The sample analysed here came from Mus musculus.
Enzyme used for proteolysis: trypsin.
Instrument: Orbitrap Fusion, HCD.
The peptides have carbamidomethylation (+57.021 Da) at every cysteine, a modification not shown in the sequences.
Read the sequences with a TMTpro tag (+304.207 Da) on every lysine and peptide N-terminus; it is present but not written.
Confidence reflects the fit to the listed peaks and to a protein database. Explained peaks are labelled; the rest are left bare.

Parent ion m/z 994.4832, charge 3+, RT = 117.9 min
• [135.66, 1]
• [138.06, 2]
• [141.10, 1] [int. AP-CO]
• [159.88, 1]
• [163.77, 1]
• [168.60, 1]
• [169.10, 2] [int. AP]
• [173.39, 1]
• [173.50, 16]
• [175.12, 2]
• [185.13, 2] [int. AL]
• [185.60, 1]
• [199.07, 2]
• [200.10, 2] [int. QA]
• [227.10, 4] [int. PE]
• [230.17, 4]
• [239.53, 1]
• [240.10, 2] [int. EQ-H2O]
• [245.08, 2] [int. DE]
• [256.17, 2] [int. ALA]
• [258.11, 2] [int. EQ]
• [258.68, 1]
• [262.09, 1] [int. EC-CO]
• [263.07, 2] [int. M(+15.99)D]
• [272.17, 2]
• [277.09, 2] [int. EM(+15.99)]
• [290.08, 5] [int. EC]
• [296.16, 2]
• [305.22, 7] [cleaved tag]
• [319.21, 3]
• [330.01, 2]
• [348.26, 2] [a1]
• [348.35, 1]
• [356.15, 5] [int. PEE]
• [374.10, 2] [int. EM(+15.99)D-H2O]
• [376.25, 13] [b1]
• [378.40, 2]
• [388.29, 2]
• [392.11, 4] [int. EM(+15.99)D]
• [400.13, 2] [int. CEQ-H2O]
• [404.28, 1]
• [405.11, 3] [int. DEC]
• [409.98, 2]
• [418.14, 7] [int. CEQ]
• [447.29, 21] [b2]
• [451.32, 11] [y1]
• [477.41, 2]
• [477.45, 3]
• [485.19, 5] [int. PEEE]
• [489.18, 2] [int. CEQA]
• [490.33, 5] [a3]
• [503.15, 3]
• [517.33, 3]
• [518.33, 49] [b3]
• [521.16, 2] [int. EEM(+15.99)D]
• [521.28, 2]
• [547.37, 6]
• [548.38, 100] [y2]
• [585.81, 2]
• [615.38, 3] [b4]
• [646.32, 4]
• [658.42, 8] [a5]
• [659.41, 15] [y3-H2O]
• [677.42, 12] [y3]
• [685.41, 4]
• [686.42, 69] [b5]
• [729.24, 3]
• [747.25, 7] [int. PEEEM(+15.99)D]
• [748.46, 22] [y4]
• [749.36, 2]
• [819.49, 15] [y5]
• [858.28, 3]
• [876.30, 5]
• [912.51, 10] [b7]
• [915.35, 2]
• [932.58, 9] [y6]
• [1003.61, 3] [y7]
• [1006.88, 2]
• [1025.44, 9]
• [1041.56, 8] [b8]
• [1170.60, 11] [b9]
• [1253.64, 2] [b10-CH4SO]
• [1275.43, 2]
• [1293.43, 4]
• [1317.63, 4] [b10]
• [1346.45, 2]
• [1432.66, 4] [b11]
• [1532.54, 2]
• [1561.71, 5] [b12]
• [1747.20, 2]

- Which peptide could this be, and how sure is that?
  1) AAAPAPEEEM(+15.99)DECEQALAAEPK	0.99

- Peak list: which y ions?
  y1, y2, y3, y4, y5, y6 and y7.

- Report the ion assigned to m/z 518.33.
  That's b3 at m/z 518.33, in other words the first 3 residues (AAA), charge 1+.

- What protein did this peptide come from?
  Elongation factor 1-gamma (Eef1g, Q9D8N0), residues 254 to 275.